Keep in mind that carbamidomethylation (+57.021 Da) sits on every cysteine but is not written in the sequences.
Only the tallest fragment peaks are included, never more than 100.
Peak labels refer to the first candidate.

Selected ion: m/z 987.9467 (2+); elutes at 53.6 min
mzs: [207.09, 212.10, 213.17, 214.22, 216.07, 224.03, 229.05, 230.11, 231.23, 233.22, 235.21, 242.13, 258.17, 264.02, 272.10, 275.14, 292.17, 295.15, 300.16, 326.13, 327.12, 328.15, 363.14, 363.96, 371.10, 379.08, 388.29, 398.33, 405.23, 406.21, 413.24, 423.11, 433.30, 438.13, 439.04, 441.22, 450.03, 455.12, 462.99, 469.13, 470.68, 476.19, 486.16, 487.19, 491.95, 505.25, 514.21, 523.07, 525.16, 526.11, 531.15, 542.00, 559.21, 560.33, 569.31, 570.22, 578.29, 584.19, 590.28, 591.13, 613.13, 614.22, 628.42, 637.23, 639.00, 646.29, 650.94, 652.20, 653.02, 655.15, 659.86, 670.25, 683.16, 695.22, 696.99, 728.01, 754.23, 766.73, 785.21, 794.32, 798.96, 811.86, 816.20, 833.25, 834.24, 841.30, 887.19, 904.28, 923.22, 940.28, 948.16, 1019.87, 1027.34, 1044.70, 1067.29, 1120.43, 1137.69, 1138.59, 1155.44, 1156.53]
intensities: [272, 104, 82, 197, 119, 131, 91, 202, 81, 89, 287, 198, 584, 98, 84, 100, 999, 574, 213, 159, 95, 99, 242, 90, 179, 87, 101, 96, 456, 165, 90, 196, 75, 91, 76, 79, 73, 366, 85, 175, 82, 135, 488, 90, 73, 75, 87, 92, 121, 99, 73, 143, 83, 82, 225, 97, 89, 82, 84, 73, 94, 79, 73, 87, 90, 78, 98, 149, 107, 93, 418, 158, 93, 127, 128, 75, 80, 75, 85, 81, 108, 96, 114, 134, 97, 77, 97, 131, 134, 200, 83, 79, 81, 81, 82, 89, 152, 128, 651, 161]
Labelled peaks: 295.15 is y2, 423.11 is y3, 258.17 is b2, 371.10 is b3, 486.16 is b4, 940.28 is b8, 1027.34 is b9, 1155.44 is b10, 405.23 is y3-H2O, 794.32 is b7-NH3, 230.11 is a2, 406.21 is y3-H2O 13C, 487.19 is b4 13C, 1156.53 is b10 13C
Peptide: WALDPNNESQYAYQLY - very high
Mods: none
Elemental formula: C91H123N21O29
Monoisotopic mass: 1973.8796 Da
Error: -0.4 ppm
Cleavages seen: 8 of 15
From protein: Oligopeptide-binding protein OppA (oppA, P24141)
Species: Bacillus subtilis
Cleavage: one end was not made by the enzyme
Order not fixed by the main ion series: W1-A2, P5-E8, Y11-Y13, L15-Y16

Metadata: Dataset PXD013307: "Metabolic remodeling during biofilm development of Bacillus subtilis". Organism(s): Bacillus subtilis subsp. subtilis NCIB 3610 = ATCC 6051 = DSM 10. The sample: strain: NCIB 3610; material: pellicle biofilm cells; time: 28 h. The proteins had been digested by trypsin. These are HCD spectra. Fragment tolerance: 0.5 m/z.